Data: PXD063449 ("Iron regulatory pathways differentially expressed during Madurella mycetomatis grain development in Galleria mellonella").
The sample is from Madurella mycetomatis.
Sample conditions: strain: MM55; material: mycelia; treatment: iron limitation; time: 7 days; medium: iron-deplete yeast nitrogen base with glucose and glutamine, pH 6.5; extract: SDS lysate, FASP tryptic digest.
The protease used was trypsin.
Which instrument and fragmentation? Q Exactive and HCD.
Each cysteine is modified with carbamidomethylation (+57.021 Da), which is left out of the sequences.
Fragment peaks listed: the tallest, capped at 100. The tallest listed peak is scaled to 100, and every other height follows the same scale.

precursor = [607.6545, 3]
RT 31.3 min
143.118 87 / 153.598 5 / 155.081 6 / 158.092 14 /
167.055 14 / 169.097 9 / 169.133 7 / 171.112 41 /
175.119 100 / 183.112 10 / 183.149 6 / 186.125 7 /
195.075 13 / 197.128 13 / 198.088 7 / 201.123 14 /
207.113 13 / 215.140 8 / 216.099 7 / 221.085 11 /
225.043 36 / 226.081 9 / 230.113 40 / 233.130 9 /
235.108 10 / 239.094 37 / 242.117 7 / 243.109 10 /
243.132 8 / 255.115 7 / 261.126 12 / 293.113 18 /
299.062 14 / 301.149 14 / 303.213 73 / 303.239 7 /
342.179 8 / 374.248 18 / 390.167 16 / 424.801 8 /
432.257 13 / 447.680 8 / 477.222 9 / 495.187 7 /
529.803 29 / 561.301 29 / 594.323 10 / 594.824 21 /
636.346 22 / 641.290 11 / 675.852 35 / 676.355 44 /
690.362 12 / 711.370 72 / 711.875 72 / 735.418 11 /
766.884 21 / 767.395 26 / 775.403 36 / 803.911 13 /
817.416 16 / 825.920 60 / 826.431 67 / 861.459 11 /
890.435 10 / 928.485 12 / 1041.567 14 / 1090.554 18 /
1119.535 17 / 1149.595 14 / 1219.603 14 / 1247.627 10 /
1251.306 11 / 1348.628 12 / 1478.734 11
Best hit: AVTQAYEILRDEEKR, 0.99
Molecular formula: C78H129N23O27 | Precursor mass error: -0.6 ppm | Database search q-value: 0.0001 | Species: Madurella mycetomatis | Order taken from the database: A1-V2, I8-D11
Identified fragments:
175.12  y1
303.21  y2
432.26  y3
561.30  y4
529.80  y8²⁺
594.32  y9²⁺
675.85  y10²⁺
711.37  y11²⁺
775.40  y12²⁺
825.92  y13²⁺
171.11  b2
158.09  y1-NH3
928.49  y7-NH3
1041.57  y8-NH3
766.88  y12-NH3²⁺
817.42  y13-NH3²⁺
143.12  a2
183.11  int(VT-H2O)
201.12  int(VT)
207.11  int(AY-CO)
215.14  int(EI-CO)
230.11  int(TQ)
235.11  int(AY)
243.13  int(EI)
293.11  int(YE)
301.15  int(TQA)
676.36  y10²⁺+i
711.88  y11²⁺+i
Looks chimeric with: NQVAM[Oxidation]NPTNTVFDAKR [z=3] - b2 243.11, b3 342.18, y3 374.25, y5 636.35, y6 735.42